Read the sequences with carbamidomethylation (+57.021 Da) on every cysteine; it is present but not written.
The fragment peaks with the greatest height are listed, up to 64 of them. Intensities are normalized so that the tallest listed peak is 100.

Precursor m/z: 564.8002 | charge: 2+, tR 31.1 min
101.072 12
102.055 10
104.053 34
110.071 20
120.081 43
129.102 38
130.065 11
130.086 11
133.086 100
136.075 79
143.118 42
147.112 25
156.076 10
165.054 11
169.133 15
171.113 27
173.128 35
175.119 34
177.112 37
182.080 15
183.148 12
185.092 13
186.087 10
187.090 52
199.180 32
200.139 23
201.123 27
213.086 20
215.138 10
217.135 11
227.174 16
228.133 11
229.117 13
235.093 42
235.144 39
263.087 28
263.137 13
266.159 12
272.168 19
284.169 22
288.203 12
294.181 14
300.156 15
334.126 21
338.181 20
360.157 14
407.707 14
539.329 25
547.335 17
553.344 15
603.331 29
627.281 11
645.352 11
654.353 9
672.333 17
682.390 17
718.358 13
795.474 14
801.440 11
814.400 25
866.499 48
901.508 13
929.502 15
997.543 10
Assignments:
- 147.11: y1 +K
- 284.17: y2 +H
- 553.34: y5 +LGV
- 682.39: y6 +E
- 795.47: y7 +I
- 866.50: y8 +A
- 997.54: y9 +M
- 263.09: b2 +MM
- 334.13: b3 +A
- 129.10: y1-H2O
- 130.09: y1-NH3
- 266.16: y2-H2O
- 235.09: a2
- 300.16: int. ELG
- 102.06: imm(E)
- 104.05: imm(M)
- 110.07: imm(H)
Possible peptides:
- MMAIELGVHK (weak)
- MMALELGVHK (weak)
Leucine and isoleucine cannot be told apart here.
Observed mass: 1127.586 Da

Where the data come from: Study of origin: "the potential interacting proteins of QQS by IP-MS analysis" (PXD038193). The sample was obtained from Arabidopsis thaliana. Proteins were cut into peptides with trypsin. Run on LTQ, fragmented with HCD.